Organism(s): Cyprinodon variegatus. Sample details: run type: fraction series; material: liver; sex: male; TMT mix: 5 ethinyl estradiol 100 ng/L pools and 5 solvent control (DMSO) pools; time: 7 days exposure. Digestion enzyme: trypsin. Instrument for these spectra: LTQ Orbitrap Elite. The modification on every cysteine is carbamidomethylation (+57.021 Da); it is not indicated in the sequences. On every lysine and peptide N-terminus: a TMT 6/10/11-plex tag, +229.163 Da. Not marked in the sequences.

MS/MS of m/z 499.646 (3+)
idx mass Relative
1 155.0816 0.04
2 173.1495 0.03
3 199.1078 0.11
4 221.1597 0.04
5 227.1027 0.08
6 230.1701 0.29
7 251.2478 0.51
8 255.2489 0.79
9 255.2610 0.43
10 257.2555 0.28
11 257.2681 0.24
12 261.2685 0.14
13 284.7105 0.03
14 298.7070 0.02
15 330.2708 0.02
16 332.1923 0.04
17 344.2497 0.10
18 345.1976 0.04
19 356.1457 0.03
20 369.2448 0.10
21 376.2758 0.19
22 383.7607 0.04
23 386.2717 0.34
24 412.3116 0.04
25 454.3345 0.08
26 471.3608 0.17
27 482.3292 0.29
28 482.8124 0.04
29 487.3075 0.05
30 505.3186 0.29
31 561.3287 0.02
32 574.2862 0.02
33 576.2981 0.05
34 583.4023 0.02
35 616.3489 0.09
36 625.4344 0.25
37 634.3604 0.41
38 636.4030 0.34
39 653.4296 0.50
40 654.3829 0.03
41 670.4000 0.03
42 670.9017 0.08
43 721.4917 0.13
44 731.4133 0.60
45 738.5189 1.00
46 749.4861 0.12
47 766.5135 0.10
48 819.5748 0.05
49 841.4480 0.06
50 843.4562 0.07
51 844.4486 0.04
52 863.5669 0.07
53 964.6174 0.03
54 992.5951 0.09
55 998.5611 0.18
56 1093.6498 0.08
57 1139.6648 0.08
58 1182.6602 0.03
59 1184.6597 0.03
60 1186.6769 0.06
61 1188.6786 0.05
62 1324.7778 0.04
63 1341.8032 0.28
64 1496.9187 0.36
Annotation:
376.2758 y1 +K
505.3186 y2 +E
634.3604 y3 +E
731.4133 y4 +P
386.2717 b1 +R
298.7070 b3++ +IP
653.4296 b4 +G
766.5135 b5 +L
383.7607 b5++
863.5669 b6 +P
561.3287 b8++ +EE
487.3075 y2-H2O
616.3489 y3-H2O
1093.6498 y8-H2O
482.3292 b2-NH3
636.4030 b4-NH3
749.4861 b5-NH3
471.3608 a2
625.4344 a4
738.5189 a5
1496.9187 p
356.1457 int. PEE
230.1701 cleaved tag
First choice: RIPGLPEEK
Probability correct: 99%
PTMs: only the fixed ones
Theoretical neutral mass: 1495.9128 Da
Explained intensity: 55%
Order not shown by the fragments: I2-P3